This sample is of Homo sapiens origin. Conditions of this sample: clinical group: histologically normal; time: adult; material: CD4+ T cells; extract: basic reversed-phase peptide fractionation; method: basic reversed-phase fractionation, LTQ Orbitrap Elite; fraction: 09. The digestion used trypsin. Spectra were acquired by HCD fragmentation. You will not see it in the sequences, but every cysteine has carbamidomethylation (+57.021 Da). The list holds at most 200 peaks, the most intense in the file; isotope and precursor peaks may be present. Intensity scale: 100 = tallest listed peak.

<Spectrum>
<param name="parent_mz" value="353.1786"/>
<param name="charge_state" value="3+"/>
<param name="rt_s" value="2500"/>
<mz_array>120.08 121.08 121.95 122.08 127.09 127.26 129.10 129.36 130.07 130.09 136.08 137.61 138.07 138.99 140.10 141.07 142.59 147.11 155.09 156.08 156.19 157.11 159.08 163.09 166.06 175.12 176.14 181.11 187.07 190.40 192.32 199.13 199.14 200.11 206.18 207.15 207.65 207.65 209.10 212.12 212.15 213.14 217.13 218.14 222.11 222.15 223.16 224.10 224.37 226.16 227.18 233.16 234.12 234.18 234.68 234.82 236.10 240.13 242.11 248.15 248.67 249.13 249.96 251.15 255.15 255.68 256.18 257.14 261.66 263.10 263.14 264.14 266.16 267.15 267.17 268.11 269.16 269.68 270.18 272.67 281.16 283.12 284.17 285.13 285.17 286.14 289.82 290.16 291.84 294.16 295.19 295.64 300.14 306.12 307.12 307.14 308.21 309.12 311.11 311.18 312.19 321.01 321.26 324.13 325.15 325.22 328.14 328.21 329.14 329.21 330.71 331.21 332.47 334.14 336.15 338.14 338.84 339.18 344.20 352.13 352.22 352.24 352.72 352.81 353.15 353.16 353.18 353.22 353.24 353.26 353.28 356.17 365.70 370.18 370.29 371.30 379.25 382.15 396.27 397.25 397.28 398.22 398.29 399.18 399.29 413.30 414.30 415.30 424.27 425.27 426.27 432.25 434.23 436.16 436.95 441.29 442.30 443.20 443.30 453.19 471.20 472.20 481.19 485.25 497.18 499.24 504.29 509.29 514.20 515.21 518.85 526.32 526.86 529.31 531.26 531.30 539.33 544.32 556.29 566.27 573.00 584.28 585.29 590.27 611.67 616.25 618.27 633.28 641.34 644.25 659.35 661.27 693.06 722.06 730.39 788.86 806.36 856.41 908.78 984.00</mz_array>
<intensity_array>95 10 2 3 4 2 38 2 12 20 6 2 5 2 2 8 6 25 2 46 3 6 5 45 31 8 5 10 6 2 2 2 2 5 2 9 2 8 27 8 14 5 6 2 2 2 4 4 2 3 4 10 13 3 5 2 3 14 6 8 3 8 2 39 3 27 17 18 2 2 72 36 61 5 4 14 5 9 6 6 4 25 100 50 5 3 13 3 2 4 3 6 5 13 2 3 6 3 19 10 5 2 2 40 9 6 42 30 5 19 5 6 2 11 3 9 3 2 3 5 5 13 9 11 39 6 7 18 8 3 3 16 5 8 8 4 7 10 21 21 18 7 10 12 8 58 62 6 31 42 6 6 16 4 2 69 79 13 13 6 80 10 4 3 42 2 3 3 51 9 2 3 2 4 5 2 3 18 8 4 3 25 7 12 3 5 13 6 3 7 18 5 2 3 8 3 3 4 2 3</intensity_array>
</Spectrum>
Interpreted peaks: 120.08 -> Imm-F, 121.08 -> Imm-F isotope, 129.10 -> y1-H2O, 130.09 -> y1-NH3, 142.59 -> y2++, 147.11 -> y1, 163.09 -> a1, 199.13 -> y3++, 266.16 -> y2-H2O, 267.15 -> y2-NH3, 267.17 -> y2-H2O isotope, 272.67 -> y4++, 284.17 -> y2, 285.17 -> y2 isotope, 289.82 -> y7+++, 290.16 -> y7+++ isotope, 300.14 -> a2, 324.13 -> int. HAD, 328.14 -> b2, 329.14 -> b2 isotope, 334.14 -> int. ADF, 365.70 -> y6++, 379.25 -> y3-H2O, 397.25 -> y3, 398.22 -> int. FIH, 399.18 -> b3, 434.23 -> y7++, 471.20 -> int. HADF, 472.20 -> int. HADF isotope, 514.20 -> b4, 515.21 -> b4 isotope, 526.32 -> y4-H2O, 544.32 -> y4, 633.28 -> a5, 641.34 -> y5-H2O, 659.35 -> y5, 661.27 -> b5, 730.39 -> y6
Leading candidate: [Carbamyl]-FHADFIHK
Match probability: 0.99
PTMs: carbamylation on the N-terminus
Theoretical neutral mass: 1056.5141 Da
Mass error: -0.1 ppm
Intensity explained: 33%
Residues whose order the peaks leave open: none